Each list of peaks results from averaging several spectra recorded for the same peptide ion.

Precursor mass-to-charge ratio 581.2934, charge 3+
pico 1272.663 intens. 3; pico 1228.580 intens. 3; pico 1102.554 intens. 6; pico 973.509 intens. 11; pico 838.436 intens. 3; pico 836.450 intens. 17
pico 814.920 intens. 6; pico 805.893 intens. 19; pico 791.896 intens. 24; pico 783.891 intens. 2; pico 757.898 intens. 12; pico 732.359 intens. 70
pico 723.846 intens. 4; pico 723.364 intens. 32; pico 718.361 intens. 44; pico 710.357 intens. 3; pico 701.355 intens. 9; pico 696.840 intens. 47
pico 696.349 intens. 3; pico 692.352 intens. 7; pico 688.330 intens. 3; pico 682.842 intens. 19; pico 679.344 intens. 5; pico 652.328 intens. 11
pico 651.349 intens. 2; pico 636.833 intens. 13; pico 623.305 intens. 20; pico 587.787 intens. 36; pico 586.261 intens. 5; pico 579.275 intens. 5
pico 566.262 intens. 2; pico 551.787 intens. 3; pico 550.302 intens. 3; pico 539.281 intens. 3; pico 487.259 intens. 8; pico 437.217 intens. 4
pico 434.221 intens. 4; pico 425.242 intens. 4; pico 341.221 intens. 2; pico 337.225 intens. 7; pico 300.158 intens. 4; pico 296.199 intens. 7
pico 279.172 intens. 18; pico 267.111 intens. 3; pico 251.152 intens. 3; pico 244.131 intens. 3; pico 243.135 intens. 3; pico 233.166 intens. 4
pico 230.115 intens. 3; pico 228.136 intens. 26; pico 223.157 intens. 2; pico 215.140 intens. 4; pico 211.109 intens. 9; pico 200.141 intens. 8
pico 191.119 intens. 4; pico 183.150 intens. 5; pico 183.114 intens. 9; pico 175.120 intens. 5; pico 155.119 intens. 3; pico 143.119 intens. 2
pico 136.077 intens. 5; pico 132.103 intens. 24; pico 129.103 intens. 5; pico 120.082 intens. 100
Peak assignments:
mz,ion
120.082,immonium F
132.103,y1
279.172,y2
437.217,internal-AFAF
579.275,b10-NH3^2
586.261,b5
587.787,b10^2
623.305,b11^2
688.330,b12-NH3^2
696.840,b12^2
723.846,b13-NH3^2
732.359,b13^2
805.893,b14^2
1228.580,b11-NH3
Peptide call: NAREDRLFGDAFAFI, probability 90%
Mods: none
Elemental formula: C79H116N22O23
Theoretical neutral mass: 1740.8584 Da
Intensity explained: 48%
Bond coverage: 6 of 14
From protein: NAD(P)H-flavin reductase (fre, P0AEN1)
Protein's organism: Escherichia coli
Order taken from the database: N1-D5, R6-D10

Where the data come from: The analysed material came from Escherichia coli. Fragmented using HCD.